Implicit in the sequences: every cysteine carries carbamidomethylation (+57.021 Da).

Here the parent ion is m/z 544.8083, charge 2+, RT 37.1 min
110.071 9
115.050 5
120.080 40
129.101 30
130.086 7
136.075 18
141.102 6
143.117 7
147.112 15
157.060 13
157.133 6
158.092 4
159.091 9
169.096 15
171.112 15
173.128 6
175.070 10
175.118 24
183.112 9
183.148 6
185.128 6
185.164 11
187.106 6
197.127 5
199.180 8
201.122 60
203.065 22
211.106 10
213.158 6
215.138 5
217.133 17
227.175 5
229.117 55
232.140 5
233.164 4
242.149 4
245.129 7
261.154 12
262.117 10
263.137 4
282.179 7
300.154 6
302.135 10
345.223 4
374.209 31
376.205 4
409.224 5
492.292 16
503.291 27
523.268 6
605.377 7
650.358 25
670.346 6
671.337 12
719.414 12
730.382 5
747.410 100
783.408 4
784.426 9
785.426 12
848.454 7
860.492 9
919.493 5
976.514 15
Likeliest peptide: EVIPFGASLR 0.85; alternatively EVIPFGSALR 0.05
Different peptides fit this precursor.
Molecular formula: C50H81N13O14 | Theoretical neutral mass: 1087.6026 Da | Precursor mass error: -0.5 ppm | Matched intensity: 50% | Bond coverage: 5 of 9 | Measured neutral mass: 1087.602 Da | Order not shown by the fragments: E1-V2, G6-L9
Interpreted peaks for the first candidate:
y1: 175.118
y5: 503.291
y6: 650.358
y7: 747.410
y7++: 374.209
y8: 860.492
b2: 229.117
y1-NH3: 158.092
y7-NH3: 730.382
b2-H2O: 211.106
a2: 201.122
internal-VI-CO: 185.164
internal-VI: 213.158
internal-PF-CO: 217.133
internal-PF: 245.129
immonium F: 120.080

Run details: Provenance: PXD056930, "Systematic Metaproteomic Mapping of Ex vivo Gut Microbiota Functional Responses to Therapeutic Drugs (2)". Sample conditions: organism: human gut metagenome; material: feces (ex vivo cultured gut microbiota). Peptides were produced with trypsin as the protease. Acquisition details: instrument Orbitrap Exploris 480, fragmentation HCD.